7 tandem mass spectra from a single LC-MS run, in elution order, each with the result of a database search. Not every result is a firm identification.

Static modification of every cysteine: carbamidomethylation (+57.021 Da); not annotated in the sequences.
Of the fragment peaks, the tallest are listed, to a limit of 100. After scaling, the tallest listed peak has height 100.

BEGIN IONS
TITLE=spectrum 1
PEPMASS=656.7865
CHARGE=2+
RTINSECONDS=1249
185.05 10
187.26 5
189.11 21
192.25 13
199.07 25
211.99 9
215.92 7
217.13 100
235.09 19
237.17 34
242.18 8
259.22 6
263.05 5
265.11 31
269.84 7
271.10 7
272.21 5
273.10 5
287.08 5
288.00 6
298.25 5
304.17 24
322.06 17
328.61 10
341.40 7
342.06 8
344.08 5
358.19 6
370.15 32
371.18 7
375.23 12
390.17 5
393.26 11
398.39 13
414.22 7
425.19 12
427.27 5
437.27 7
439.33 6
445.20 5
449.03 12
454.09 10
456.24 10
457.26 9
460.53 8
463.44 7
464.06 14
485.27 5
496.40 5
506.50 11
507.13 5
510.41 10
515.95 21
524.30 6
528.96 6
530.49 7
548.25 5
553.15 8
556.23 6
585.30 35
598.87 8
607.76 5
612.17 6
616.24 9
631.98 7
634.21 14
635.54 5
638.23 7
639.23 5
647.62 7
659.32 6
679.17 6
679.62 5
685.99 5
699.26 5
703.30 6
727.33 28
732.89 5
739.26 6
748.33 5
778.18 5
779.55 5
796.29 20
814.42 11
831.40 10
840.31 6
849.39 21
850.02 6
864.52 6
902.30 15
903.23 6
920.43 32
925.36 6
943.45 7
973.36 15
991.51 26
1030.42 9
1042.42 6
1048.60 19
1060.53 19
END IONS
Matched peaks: y2-H2O at 217.13, y2 at 235.09, a2 at 237.17, b2 at 265.11, y3-H2O at 304.17, y3 at 322.06, b3-H2O at 344.08, y4-H2O at 375.23, y4 at 393.26, b4 at 449.03, y5 at 464.06, b6-H2O at 616.24, b6 at 634.21, b7-H2O at 703.30, b9-H2O at 831.40, b9 at 849.39, y10 at 864.52, b10-H2O at 902.30, b10 at 920.43, b11-H2O at 973.36, b11 at 991.51, y12-H2O at 1030.42, y12 at 1048.60, b12-H2O at 1060.53
Rank 1: YTPSGQSGAAASES
P(correct): 99%
PTMs: none
Protein match: Fructose-bisphosphate aldolase A (Aldoa, P05064)
Residues: 343-356
Taxon: Mus musculus
Residues whose order the peaks leave open: Y1-T2, P3-S4, G5-Q6, S7-A9, E13-S14

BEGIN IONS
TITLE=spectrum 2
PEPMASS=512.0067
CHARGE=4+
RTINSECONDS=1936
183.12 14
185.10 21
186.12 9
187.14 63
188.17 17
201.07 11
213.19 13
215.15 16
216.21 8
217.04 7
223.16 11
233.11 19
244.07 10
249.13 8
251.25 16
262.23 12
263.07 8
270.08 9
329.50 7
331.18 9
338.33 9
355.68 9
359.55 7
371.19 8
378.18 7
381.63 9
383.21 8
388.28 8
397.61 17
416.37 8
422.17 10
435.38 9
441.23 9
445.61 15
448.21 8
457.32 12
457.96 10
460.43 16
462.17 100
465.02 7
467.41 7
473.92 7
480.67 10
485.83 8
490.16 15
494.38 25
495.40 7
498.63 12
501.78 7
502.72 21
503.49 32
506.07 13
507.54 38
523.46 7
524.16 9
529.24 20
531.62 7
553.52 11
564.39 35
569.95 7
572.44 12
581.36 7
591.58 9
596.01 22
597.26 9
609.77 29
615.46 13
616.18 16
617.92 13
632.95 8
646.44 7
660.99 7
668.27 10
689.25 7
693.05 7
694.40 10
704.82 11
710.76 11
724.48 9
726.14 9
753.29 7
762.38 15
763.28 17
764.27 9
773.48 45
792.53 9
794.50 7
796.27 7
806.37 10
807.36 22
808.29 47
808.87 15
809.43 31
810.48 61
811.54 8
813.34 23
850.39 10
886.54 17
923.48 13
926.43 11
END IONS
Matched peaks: b2-H2O at 183.12, b2 at 201.07, y3 at 331.18, b3 at 338.33, prec-H2O^4 at 507.54, b5 at 524.16, y10^2 at 564.39, y11^2 at 632.95, b13^2 at 668.27, y13^2 at 704.82, b7 at 724.48
Rank 1: SLHDALSGHTSNN[Deamidated]IHEAIK
P(correct): 50%
Close rivals: SLHDALSGHTSN[Deamidated]NIHEAIK - 45%
Protein match: Elongator complex protein 3 (Elp3, Q9CZX0)
Residues: 188-206
Taxon: Mus musculus

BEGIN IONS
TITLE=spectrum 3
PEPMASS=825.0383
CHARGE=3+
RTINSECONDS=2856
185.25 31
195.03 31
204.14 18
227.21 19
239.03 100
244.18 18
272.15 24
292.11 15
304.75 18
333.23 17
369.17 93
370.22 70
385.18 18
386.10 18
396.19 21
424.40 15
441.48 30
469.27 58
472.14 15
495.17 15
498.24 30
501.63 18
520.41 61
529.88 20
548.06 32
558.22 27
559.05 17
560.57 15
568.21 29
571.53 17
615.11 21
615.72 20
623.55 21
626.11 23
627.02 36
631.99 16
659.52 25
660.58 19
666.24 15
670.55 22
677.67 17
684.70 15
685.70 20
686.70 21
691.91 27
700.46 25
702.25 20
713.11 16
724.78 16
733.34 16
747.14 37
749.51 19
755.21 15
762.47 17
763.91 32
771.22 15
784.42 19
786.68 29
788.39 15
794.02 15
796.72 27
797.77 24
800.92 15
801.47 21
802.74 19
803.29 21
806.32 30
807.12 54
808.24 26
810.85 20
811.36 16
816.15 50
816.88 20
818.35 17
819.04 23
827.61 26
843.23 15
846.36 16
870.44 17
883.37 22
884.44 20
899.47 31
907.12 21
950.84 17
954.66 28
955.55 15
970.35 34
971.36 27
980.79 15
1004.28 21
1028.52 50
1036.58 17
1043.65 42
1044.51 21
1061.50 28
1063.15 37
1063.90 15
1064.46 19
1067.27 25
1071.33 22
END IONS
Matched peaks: y3^2 at 185.25, b4^2 at 244.18, y2 at 272.15, y3 at 369.17, y4 at 498.24, b5 at 615.11, y15^2 at 816.15, y8 at 883.37, b9 at 970.35, b9+i at 971.36, y9 at 1043.65, y9+i at 1044.51
Rank 1: EGYHQLNAGIEGCCSGIQEPPR as its M+1 isotope
P(correct): 75%
Close rivals: EGYHQLN[Deamidated]AGIEGCCSGIQEPPR - 20%
Protein match: Protein Shroom2 (Shroom2, A2ALU4)
Residues: 554-575
Taxon: Mus musculus

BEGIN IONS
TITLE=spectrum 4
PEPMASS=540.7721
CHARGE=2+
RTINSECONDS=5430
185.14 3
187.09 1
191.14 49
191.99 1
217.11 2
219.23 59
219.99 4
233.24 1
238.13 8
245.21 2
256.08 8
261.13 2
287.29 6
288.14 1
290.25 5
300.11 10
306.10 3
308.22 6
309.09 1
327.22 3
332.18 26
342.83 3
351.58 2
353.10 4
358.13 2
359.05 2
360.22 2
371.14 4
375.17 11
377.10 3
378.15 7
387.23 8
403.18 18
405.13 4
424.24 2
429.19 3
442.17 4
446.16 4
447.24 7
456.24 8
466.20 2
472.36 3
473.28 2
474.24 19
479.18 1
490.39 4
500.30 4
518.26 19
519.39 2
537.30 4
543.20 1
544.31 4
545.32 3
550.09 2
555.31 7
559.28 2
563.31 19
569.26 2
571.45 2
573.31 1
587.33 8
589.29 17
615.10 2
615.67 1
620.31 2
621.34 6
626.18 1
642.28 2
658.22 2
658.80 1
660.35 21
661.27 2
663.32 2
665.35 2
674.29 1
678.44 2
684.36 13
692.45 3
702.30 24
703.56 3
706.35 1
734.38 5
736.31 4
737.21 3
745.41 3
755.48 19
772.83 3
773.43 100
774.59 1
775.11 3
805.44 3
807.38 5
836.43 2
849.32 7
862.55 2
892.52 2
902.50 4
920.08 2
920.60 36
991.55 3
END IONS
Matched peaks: a2 at 191.14, b2 at 219.23, y3-H2O at 290.25, y3 at 308.22, b3 at 332.18, a4 at 375.17, b4 at 403.18, y5 at 466.20, b5-H2O at 500.30, b5 at 518.26, b5+i at 519.39, y6 at 563.31, a6 at 587.33, y7-H2O at 660.35, y7-H2O+i at 661.27, b7-H2O at 684.36, b7 at 702.30, a8 at 745.41, b8-H2O at 755.48, b8 at 773.43, b8+i at 774.59, b9-H2O at 902.50, b9 at 920.60
Rank 1: AFLADPSAFAA
P(correct): 99%
PTMs: none
Protein match: Large ribosomal subunit protein uL10 (Rplp0, P14869)
Residues: 267-277
Taxon: Mus musculus
Residues whose order the peaks leave open: A1-F2

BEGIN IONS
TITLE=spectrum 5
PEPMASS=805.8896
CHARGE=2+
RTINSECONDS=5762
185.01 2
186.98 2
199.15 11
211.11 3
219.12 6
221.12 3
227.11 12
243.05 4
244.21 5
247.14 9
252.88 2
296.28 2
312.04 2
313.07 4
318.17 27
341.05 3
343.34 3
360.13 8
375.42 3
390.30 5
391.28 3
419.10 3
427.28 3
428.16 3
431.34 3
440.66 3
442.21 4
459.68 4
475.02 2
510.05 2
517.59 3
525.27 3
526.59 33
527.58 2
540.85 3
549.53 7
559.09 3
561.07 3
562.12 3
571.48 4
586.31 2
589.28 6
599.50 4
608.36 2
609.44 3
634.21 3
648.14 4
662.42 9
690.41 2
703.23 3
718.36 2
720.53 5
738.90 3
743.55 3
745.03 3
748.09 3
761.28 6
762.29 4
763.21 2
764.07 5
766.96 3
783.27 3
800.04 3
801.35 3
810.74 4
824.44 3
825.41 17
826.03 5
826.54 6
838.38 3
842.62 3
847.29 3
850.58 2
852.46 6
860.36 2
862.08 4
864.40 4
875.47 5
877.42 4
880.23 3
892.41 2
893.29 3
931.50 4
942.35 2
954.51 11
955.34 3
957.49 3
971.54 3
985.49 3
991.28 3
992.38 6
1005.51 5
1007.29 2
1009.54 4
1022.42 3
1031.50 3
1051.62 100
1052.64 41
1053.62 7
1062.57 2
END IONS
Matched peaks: y2 at 221.12, b2-NH3 at 227.11, b2 at 244.21, y3 at 318.17, y4 at 431.34, b4 at 442.21, b5 at 589.28, b6-H2O at 718.36, b7 at 864.40, y8 at 875.47, y9-NH3 at 1005.51, y9 at 1022.42, b9-H2O at 1031.50
Rank 1: ENVVFFQQGMLPAM
P(correct): 90%
PTMs: none
Protein match: UDP-N-acetylhexosamine pyrophosphorylase (Uap1, Q91YN5)
Residues: 189-202
Taxon: Mus musculus
Residues whose order the peaks leave open: E1-N2, Q8-M10, A13-M14

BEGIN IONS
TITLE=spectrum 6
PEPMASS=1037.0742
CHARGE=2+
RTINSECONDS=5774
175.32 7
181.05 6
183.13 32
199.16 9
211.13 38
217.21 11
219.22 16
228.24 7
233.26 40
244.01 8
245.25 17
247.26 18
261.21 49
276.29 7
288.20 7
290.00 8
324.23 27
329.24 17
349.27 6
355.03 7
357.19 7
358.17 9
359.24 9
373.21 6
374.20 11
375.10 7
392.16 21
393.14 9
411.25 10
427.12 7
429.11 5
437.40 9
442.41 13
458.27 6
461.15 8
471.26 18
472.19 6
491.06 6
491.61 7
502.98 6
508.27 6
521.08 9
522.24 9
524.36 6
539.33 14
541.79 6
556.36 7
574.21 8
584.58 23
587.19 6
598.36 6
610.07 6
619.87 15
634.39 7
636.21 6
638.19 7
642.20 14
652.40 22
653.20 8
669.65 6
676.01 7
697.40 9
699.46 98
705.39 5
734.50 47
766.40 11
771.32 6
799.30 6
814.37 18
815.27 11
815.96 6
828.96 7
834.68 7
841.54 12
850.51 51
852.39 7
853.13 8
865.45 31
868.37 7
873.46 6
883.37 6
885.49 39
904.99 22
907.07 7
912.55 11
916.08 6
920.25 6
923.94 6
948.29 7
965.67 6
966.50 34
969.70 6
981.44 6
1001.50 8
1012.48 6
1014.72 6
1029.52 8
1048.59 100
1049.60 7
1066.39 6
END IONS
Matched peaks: y1 at 175.32, a2 at 233.26, b2 at 261.21, y2 at 288.20, y3 at 359.24, b3 at 374.20, b4 at 471.26, b4+i at 472.19, a5 at 556.36, b5 at 584.58, y6 at 642.20, a6 at 669.65, b6 at 697.40, y7 at 699.46, b7-H2O at 766.40, y8 at 814.37, y8+i at 815.27, y16^2 at 850.51, y9 at 885.49, b8 at 912.55, y10 at 1048.59, y10+i at 1049.60
Rank 1: FLLPILSQIYADGPGEALR
P(correct): 99%
PTMs: none
Protein match: ATP-dependent RNA helicase DDX3X (Ddx3x, Q62167)
Residues: 234-252
Taxon: Mus musculus
Residues whose order the peaks leave open: F1-L2, S7-Q8, P14-E16

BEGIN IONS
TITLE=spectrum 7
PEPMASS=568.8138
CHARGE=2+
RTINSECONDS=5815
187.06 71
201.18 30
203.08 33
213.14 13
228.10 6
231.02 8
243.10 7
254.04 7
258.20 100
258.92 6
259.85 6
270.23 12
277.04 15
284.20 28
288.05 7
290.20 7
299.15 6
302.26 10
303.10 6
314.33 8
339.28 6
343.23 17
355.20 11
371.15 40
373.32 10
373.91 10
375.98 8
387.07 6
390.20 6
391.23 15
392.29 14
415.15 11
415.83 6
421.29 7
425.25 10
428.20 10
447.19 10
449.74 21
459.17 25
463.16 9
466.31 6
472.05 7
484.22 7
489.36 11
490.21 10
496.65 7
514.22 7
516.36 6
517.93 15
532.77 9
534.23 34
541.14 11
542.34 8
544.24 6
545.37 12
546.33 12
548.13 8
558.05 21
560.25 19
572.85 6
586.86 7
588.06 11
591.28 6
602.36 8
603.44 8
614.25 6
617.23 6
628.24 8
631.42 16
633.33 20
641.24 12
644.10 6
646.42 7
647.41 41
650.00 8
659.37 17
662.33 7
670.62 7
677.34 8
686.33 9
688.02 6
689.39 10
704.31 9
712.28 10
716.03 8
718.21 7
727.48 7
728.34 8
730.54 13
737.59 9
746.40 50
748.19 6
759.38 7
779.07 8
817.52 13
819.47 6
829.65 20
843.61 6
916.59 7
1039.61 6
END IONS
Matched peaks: b2 at 187.06, y2 at 203.08, b3 at 258.20, y3 at 290.20, a4 at 343.23, b4 at 371.15, y4 at 391.23, b5 at 534.23, b6 at 647.41, b7-H2O at 728.34, b7 at 746.40, a8 at 819.47
Rank 1: DAAIYLVTSLA
P(correct): 99%
PTMs: none
Protein match: Exportin-2 (Cse1l, Q9ERK4)
Residues: 428-438
Taxon: Mus musculus
Residues whose order the peaks leave open: D1-A2, L10-A11

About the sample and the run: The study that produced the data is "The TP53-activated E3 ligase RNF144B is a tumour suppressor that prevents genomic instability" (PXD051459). Sample: Mus musculus. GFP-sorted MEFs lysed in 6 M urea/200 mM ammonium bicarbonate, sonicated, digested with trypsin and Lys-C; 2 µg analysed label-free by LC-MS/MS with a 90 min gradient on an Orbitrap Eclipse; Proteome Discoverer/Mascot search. Experimental condition: material: oncogene-expressing (E1A, HRas G12V) mouse embryonic fibroblasts; genotype: control shRNA (Renilla); medium: DMEM with 10% FBS. The digest was prepared with trypsin. Acquired on Orbitrap Eclipse with HCD. Low-resolution MS/MS; allow 0.5 m/z on fragment masses.